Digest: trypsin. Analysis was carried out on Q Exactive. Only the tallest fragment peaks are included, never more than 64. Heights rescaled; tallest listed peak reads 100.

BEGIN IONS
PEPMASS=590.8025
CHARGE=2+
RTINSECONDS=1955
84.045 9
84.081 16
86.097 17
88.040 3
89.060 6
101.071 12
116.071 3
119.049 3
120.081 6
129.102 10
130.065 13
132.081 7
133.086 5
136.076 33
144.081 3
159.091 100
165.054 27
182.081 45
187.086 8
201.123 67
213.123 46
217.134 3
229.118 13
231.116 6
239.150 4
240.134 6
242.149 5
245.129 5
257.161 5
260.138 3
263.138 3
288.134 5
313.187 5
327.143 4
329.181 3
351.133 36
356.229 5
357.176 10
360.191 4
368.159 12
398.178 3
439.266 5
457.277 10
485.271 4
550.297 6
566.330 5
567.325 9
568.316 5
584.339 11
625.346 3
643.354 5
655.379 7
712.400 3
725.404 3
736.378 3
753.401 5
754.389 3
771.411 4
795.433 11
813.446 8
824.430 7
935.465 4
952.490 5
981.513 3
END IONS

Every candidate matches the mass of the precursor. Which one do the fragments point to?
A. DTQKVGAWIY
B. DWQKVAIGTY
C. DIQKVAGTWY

C, peptide DIQKVAGTWY. Matched fragment ions of the b and y series: 1 for A, 1 for B and 11 for C.

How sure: firm, 99%
Ions assigned:
imm. W: 159.091
a2: 201.123
y1: 182.081
imm. Y: 136.076
imm. L/I: 86.097
imm. K-NH3: 84.081
b2: 229.118
y2: 368.159
imm. Q: 101.071
b8-H2O: 795.433
b5: 584.339
a4: 457.277
b3: 357.176
imm. Q-NH3: 84.045
b8: 813.446
b6: 655.379
y7: 824.430
int(QK): 257.161
int(IQ): 242.149
b5-H2O: 566.330
y8: 952.490
int(QKV): 356.229
int(TW): 288.134
b4: 485.271
y8-NH3: 935.465
int(TW-CO): 260.138
a3: 329.181
b7: 712.400
b9-H2O: 981.513
a1: 88.040